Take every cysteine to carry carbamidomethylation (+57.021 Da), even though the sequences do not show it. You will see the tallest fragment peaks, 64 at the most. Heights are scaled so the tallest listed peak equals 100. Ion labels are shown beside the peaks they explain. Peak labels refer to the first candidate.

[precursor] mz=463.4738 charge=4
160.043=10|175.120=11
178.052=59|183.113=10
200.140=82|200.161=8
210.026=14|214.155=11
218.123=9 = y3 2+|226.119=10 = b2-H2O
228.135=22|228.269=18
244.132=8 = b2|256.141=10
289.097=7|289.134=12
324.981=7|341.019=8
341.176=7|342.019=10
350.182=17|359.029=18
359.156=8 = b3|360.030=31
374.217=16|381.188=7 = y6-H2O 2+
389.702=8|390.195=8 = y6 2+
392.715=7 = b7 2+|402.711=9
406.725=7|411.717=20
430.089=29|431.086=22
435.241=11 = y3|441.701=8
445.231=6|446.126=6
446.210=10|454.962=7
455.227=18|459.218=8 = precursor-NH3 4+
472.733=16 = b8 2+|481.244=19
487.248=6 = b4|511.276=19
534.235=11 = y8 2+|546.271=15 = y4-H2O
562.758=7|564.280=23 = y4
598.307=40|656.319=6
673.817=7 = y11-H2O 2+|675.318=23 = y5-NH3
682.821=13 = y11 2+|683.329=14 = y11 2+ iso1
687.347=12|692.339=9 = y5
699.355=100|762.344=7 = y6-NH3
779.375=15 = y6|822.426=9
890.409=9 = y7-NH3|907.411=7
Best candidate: KDDKPTVCQSQECKK
Probability correct: 0.99
Modifications: only the fixed ones; Chemical formula: C74H127N23O28S2; Mass error: -0.1 ppm

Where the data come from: Taxonomy: Temnothorax nylanderi. The enzyme used for digestion was trypsin. Tandem mass spectra were obtained on Q Exactive HF by means of HCD fragmentation.